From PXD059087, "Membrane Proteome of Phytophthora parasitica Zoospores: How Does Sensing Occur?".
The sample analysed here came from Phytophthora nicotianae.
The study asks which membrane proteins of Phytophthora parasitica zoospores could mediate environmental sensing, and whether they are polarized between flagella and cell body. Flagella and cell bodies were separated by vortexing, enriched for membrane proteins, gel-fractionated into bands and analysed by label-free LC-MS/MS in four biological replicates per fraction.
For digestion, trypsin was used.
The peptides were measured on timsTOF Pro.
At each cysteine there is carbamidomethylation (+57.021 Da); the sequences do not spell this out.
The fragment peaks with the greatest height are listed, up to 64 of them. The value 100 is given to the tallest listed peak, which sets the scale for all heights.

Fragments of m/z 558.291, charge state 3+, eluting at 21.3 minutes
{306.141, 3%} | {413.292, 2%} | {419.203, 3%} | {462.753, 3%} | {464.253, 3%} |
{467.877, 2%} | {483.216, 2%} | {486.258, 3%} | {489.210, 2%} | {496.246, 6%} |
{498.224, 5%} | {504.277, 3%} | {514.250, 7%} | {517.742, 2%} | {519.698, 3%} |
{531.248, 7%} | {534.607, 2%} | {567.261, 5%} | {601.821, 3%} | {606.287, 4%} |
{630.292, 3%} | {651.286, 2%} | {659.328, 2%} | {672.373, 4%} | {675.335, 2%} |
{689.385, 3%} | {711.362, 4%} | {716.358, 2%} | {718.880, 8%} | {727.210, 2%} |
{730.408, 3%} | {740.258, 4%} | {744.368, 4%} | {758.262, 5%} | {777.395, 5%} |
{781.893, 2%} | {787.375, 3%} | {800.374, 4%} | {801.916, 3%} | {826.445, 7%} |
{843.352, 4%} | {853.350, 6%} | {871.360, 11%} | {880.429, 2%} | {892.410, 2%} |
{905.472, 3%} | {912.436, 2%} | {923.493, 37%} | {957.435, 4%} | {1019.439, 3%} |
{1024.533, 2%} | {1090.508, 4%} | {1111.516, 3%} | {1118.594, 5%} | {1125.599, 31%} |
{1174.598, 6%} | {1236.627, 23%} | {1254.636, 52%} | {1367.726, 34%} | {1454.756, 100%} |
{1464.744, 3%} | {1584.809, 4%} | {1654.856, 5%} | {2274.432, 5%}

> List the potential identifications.
AFSLETTPHESVAGVK - 99%

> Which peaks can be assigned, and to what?
306.141 [b3], 689.385 [y7], 718.880 [y14-H2O++], 826.445 [y8], 905.472 [y9-H2O], 923.493 [y9], 1024.533 [y10], 1125.599 [y11], 1236.627 [y12-H2O], 1254.636 [y12], 1367.726 [y13], 1454.756 [y14], 1584.809 [y15-NH3]

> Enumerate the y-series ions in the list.
y7, y8, y9, y10, y11, y12, y13 and y14.

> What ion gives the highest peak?
At m/z 1454.756: y14, corresponding to the last 14 residues (SLETTPHESVAGVK), charge 1+.

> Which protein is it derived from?
Ubiquitin-like domain-containing protein (AM587_10008072, W2JEM1), residues 24 to 39.